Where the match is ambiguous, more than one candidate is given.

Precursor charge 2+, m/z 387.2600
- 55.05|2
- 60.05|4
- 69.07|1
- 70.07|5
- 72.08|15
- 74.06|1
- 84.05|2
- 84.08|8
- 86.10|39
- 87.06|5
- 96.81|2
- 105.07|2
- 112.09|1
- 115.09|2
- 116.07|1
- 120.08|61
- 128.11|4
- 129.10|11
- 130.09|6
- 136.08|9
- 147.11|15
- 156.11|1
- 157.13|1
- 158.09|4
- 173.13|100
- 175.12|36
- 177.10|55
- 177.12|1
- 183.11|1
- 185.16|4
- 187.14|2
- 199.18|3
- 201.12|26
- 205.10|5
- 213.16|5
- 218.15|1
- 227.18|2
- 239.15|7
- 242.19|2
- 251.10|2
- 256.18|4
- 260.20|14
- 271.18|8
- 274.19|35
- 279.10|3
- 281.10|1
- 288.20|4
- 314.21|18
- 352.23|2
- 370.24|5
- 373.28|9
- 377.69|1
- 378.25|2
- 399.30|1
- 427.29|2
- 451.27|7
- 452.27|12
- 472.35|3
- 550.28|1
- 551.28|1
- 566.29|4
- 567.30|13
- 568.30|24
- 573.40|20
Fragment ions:
- 147.11: y1
- 260.20: y2
- 373.28: y3
- 472.35: y4
- 573.40: y5
- 201.12: b2
- 129.10: y1-H2O
- 130.09: y1-NH3
- 242.19: y2-H2O
- 183.11: b2-H2O
- 60.05: a1
- 173.13: a2
- 378.25: precursor-H2O++
- 314.21: internal-ITV
- 427.29: internal-ITVI
- 72.08: immonium V
- 74.06: immonium T
- 84.08: immonium K-NH3
- 86.10: immonium L/I
What it could be:
  SITVIIK - 99%
Mods: none
Elemental formula: C36H68N8O10
Matched intensity: 46%
Bond coverage: 5 of 6
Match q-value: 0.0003
Protein: Uncharacterized protein (PBR_1468, D8DTI4)
Protein positions: 117-123

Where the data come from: The sample was sourced from Segatella baroniae B14. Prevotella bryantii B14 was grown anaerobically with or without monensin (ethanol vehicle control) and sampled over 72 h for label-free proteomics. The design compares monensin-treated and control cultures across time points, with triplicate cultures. Recorded for this sample: strain: B14; material: cells; medium: M2-B. enzyme=trypsin. The instrument in this experiment was Q Exactive HF; ions were fragmented by HCD.